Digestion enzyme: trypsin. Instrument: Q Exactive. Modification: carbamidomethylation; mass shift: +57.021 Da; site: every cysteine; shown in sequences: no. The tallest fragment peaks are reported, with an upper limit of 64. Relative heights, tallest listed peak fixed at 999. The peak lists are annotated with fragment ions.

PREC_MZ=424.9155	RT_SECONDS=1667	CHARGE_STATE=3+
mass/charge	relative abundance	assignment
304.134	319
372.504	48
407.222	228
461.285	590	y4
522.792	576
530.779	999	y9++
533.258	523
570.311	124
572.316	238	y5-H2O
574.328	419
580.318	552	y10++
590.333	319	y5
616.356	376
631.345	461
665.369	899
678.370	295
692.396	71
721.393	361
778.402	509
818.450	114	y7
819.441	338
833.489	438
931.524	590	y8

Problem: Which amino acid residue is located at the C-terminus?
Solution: Arginine, R.

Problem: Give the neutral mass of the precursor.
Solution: Subtract 1.00728 from the m/z and multiply the result by 3: 1271.725 Da.

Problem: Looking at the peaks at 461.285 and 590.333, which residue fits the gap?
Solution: Gap of 129.048 observed, consistent with residue mass 129.043 for glutamate (E).

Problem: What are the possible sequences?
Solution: LVELLDEAKSR [90%]

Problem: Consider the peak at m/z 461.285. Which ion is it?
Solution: The ion y4 accounts for m/z 461.285: the last 4 residues (AKSR), charge 1+.

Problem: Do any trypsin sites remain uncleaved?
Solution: 1: after K9.